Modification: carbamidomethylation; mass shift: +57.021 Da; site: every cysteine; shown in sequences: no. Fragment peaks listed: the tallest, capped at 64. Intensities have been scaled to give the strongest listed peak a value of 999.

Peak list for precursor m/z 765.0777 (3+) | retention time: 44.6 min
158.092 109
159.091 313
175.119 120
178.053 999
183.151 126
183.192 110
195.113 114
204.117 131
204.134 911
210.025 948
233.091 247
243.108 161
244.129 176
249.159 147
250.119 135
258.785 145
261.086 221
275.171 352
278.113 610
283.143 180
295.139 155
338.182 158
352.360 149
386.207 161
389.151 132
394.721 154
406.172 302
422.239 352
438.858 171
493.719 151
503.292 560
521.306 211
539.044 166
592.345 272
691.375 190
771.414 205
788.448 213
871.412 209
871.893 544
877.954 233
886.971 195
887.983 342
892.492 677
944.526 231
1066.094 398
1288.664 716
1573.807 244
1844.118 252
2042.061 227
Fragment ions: y2 at 204.13; internal NQ at 243.11; internal DK at 244.13; a2 at 250.12; b2-17 at 261.09; y3 at 275.17; b2 at 278.11; b6-17^2 at 386.21; b3-17 at 389.15; b6^2 at 394.72; b3 at 406.17; y4 at 422.24; y10^2 at 503.29; y5 at 521.31; y6 at 592.35; b6-17 at 771.41; b6 at 788.45; b15-18^2 at 877.95; b15^2 at 886.97; y16^2 at 887.98; y9 at 892.49; y17^2 at 944.53; b10 at 1288.66; b13 at 1573.81
Plausible peptides:
  YNQILRIEEELGDKAVFAGK | 50%
  YNQLLRIEEELGDKAVFAGK | 50%

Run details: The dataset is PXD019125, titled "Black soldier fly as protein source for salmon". Sample origin: Salmo salar. Skin mucus soluble protein (20 µg in PBS, pH 8 with ammonium bicarbonate) digested with trypsin overnight; nanoLC (Ultimate 3000) coupled to Q Exactive LC-MS/MS; MaxQuant label-free (MaxLFQ) quantification against salmon proteome. Sample details: material: skin mucus; time: 7 weeks of feeding. Protease: trypsin. Data were collected with HCD fragmentation on Q Exactive.